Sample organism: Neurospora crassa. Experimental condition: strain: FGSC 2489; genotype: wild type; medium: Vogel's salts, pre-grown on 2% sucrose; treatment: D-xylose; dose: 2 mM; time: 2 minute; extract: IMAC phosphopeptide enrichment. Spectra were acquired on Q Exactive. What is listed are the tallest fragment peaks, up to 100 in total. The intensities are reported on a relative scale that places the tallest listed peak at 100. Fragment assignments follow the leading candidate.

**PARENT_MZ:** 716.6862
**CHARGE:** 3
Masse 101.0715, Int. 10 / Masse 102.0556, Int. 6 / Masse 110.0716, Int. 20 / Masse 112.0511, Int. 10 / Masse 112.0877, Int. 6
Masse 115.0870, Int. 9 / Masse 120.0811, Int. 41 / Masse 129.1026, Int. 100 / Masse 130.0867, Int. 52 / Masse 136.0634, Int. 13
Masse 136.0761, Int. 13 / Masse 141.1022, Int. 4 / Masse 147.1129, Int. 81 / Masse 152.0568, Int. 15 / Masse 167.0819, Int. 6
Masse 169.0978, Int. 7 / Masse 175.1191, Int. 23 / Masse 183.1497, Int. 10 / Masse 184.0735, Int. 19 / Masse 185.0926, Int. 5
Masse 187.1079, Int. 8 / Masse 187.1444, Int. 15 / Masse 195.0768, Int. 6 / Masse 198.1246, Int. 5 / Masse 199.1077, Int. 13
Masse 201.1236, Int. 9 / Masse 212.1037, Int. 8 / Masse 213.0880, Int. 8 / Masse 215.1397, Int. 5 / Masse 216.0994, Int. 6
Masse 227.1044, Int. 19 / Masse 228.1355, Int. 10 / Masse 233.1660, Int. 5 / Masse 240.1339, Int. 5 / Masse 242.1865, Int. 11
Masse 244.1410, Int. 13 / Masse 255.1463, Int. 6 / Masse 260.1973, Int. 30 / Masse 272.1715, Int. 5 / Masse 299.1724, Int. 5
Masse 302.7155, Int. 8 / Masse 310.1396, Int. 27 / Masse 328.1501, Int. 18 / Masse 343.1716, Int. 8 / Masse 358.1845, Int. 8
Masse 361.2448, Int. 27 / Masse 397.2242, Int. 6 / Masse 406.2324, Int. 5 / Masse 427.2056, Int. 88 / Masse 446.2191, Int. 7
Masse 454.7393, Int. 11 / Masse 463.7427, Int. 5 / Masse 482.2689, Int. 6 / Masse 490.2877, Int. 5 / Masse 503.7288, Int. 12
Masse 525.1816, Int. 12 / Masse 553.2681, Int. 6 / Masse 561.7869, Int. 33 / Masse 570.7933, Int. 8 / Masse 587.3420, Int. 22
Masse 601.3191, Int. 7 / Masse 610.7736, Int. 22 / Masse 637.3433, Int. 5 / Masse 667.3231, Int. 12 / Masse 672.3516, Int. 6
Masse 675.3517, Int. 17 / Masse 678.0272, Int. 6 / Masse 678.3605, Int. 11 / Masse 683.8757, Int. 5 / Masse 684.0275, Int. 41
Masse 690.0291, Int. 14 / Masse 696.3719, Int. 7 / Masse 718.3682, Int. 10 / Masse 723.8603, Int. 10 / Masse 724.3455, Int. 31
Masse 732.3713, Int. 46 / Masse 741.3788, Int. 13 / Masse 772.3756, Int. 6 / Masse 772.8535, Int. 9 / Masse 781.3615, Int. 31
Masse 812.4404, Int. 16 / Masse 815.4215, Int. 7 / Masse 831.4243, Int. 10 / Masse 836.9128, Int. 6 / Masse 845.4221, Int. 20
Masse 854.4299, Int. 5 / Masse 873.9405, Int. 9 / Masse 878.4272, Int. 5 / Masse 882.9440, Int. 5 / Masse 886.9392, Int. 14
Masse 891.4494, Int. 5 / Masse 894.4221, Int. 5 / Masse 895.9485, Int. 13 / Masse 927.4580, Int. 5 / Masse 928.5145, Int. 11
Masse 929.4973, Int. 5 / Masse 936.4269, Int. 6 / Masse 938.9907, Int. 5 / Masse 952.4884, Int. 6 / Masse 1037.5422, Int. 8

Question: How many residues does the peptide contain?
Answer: It contains 18 residues.

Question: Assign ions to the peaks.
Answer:
147.1129: y_1 +K
260.1973: y_2 +L
361.2448: y_3 +T
490.2877: y_4 +E
587.3420: y_5 +P
815.4215: y_7 +NN
928.5145: y_8 +L
812.4404: y_14^2
895.9485: y_15^2 +S(ph)
244.1410: b_2 +SR
358.1845: b_3 +N
525.1816: b_4 +S(ph)
446.2191: b_7^2 +PLR
503.7288: b_8^2 +D
553.2681: b_9^2 +V
610.7736: b_10^2 +D
667.3231: b_11^2 +L
724.3455: b_12^2 +N
781.3615: b_13^2 +N
894.4221: b_15^2 +PE
129.1026: y_1-H2O
130.0867: y_1-NH3
242.1865: y_2-H2O
886.9392: y_15-H2O^2
427.2056: b_4-H3PO4
637.3433: b_6-H3PO4
397.2242: b_7-H3PO4^2
454.7393: b_8-H3PO4^2
561.7869: b_10-H3PO4^2
675.3517: b_12-H3PO4^2
732.3713: b_13-H3PO4^2
772.8535: b_13-NH3^2
845.4221: b_15-H3PO4^2
936.4269: b_16-NH3^2
952.4884: b_17-H3PO4^2
684.0275: precursor-H3PO4^3
187.1444: int. TL-CO
199.1077: int. PE-CO
212.1037: int. NP
215.1397: int. TL
227.1044: int. PE
228.1355: int. LN
310.1396: int. PET-H2O
328.1501: int. PET
482.2689: int. PLRD
696.3719: int. PLRDVD
102.0556: immonium E
112.0877: immonium R-NH3

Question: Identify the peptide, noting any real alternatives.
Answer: SRNS(ph)PLRDVDLNNPETLK
Confidence in the match: confident, 98%

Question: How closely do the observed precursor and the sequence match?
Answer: Calc. m/z 716.6863, error -0.2 ppm.

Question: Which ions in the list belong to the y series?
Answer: y1, y2, y3, y4, y5, y7, y8, y14 and y15.

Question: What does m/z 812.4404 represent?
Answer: m/z 812.4404 is labelled y_14^2, which refers to the last 14 residues (PLRDVDLNNPETLK), charge 2+.